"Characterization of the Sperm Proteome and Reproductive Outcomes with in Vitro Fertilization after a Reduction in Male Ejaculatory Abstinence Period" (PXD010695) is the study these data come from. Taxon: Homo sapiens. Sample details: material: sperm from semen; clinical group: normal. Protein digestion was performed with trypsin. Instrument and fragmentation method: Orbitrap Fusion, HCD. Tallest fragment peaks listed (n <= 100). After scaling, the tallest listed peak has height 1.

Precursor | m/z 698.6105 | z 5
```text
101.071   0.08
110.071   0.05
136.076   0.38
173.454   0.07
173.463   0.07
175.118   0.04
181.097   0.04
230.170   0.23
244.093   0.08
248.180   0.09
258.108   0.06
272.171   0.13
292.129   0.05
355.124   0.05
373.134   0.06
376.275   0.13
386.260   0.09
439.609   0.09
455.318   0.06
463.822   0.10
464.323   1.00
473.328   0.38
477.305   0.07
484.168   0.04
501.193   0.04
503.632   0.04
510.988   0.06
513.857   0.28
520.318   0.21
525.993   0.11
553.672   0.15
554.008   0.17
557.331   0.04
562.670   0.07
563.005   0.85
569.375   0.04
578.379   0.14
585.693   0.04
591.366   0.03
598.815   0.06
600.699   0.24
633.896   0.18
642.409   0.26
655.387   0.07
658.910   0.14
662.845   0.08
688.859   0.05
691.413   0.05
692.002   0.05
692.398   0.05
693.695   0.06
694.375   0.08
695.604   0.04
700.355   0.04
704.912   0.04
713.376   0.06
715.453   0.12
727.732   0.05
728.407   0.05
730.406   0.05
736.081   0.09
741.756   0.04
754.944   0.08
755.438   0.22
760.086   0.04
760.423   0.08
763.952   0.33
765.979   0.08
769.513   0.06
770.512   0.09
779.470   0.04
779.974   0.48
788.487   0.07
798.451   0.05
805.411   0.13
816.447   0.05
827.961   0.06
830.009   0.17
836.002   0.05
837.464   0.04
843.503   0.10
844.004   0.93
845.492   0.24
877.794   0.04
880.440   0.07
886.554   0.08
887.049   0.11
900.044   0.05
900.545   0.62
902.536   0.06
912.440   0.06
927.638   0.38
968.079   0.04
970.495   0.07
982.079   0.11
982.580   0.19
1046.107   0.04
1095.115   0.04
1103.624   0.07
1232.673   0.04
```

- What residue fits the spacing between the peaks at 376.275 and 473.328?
  That is a gap of 97.053, so it matches proline (P) (residue mass 97.053).

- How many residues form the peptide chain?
  19 residues long.

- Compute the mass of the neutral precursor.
  3488.016 Da, calculated as (m/z − 1.00728) × 5.

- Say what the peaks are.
  y1 +K(tmt): 376.275
y2 +P: 473.328
y4 +PK(tmt): 927.638
y4^2: 464.323
y5^2 +V: 513.857
y6^2 +E: 578.379
y7^2 +Q: 642.409
y9^2 +QD: 763.952
b5^2: 658.910
b5^3: 439.609
b6^2 +L: 715.453
b6^3: 477.305
b7^2 +E: 779.974
b7^3: 520.318
b8^2 +Q: 844.004
b8^3: 563.005
b9^2 +L: 900.545
b9^3: 600.699
b10^2 +Y: 982.079
b11^2 +Q: 1046.107
b12^2 +D: 1103.624
b12^3: 736.081
y2-H2O: 455.318
y6-H2O^2: 569.375
y7-NH3^2: 633.896
y8-NH3^2: 691.413
y9-H2O^2: 754.944
y9-NH3^2: 755.438
b12-NH3^2: 1095.115
internal NE: 244.093
internal EQ: 258.108
internal YQ: 292.129
internal NEE-H2O: 355.124
internal NEE: 373.134
internal QDQE: 501.193
immonium Q: 101.071
immonium Y: 136.076
whole tag: 230.170
b10^2 iso1: 982.580

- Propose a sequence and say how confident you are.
  (tmt)-K(tmt)K(tmt)NEELEQLYQDQEVPK(tmt)PK(tmt) (0.99)

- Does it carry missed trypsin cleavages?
  It contains 2, located after K1 and K2.

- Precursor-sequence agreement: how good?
  The expected m/z is 698.6126, making the error -3.0 ppm.

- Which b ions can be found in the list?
  b5, b6, b7, b8, b9, b10, b11 and b12.

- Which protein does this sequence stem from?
  Pyridoxine-5'-phosphate oxidase (PNPO, Q9NVS9), residues 186 to 204.